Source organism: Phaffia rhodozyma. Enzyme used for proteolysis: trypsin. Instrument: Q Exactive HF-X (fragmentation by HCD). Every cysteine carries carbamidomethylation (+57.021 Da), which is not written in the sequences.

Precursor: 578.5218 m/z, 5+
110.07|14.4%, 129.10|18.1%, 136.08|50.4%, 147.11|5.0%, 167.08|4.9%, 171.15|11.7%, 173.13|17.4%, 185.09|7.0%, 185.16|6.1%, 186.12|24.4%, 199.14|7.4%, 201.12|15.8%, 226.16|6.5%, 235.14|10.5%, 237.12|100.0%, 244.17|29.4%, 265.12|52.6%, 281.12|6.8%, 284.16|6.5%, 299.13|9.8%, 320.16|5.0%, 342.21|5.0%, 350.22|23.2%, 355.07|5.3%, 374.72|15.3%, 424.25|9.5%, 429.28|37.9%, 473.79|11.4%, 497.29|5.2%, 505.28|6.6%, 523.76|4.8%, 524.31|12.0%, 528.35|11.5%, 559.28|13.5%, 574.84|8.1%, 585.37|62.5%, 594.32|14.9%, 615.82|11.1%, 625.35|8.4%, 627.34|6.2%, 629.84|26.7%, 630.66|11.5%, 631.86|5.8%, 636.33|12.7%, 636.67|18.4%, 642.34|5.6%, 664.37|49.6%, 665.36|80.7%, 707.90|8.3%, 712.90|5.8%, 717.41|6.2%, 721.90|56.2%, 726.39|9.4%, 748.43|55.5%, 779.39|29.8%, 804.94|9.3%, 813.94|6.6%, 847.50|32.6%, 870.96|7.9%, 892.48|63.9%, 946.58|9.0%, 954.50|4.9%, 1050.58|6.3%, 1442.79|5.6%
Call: VLHFQTPQVHAALPSNTTVVYGVGKPK
Confidence: 99%
Modifications: none | Precursor mass error: +0.6 ppm | Matched intensity: 64% | Species: Phaffia rhodozyma | Measured neutral mass: 2887.573 Da
Peak identities: 110.07 imm(H); 129.10 y1-H2O; 136.08 imm(Y); 147.11 y1; 167.08 int(PS-H2O); 171.15 int(VV-CO); 173.13 int(TV-CO); 185.09 int(PS); 185.16 a2; 186.12 int(GK); 199.14 int(VV); 201.12 int(TV); 226.16 y2-H2O; 244.17 y2; 281.12 int(PSN-H2O); 299.13 int(PSN); 320.16 int(VYG); 342.21 int(GVGK); 350.22 b3; 374.72 y7(2+); 424.25 y8(2+); 429.28 y4; 473.79 y9(2+); 497.29 b4; 524.31 y10(2+); 528.35 y5; 574.84 y11(2+); 585.37 y6; 594.32 b10(2+); 625.35 b5; 629.84 b11(2+); 631.86 y12(2+); 665.36 b12(2+); 712.90 b13-H2O(2+); 721.90 b13(2+); 726.39 b6; 748.43 y7; 804.94 b15-H2O(2+); 813.94 b15(2+); 847.50 y8; 870.96 b16(2+); 1050.58 b9; 1442.79 b13